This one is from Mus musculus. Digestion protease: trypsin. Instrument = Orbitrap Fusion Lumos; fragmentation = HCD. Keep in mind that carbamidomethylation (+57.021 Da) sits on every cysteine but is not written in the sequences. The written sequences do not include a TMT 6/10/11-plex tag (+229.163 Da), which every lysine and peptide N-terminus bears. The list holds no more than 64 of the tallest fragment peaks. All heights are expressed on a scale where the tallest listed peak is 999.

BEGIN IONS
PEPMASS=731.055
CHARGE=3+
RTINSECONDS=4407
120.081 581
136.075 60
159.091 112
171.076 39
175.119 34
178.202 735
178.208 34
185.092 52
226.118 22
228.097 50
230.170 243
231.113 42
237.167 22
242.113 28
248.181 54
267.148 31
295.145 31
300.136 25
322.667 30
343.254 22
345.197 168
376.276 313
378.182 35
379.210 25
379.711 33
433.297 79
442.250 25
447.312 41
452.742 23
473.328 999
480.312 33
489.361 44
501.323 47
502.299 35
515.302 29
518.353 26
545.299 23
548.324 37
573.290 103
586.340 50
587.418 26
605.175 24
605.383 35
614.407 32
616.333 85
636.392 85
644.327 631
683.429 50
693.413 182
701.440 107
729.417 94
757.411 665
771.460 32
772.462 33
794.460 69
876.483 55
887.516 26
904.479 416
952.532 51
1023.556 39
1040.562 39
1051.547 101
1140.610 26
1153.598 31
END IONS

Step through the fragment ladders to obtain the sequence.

The precursor m/z of 731.055 at charge 3+ translates to a neutral mass of 2190.143 Da.

y series | from C-terminus | start H2O + H+ (19.018):
y1 376.276: +357.258 = K(+229.16)
y2 473.328: +97.052 = P
y3 636.392: +163.064 = Y
y4 693.413: +57.021 = G
y5 794.460: +101.047 = T
y7 952.532: +158.072 = maybe A + S, or G + T; order not shown
y9 1140.610: +188.078 = maybe G + M, or S + T; order not shown
From the last y ion up to MH+: 1050.54 = an unresolved gap

b series (read from the N-terminus; start 1.007, a proton):
b1 345.197: +344.190 = D with the terminal +229.16
b2 442.250: +97.053 = P
b3 573.290: +131.040 = M
b4 644.327: +71.037 = A
b5 757.411: +113.084 = L/I
b6 904.479: +147.068 = F
b7 1051.547: +147.068 = F

That gives DPMALFF<188.078><158.072>TGYPK; these steps do not settle the rest. L stands for leucine or isoleucine, which have the same mass.

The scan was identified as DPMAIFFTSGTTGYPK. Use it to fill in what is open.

188.078 Da is TS, whose residues add up to 188.080.
158.072 Da is GT, whose residues add up to 158.069.
Its calculated mass is 2190.144 Da, and the precursor gives 2190.143.

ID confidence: confident
Fragment ions:
immonium F 120.08
immonium Y 136.08
tag ion 230.17
y2²⁺ 237.17
internal FF-CO 267.15
internal FF 295.15
internal PMA 300.14
b1 345.20
y1 376.28
b2 442.25
y2 473.33
a3 545.30
b3 573.29
a4 616.33
y3 636.39
b4 644.33
y4 693.41
a5 729.42
b5 757.41
y5 794.46
a6 876.48
b6 904.48
y7 952.53
a7 1023.56
b7 1051.55
y9 1140.61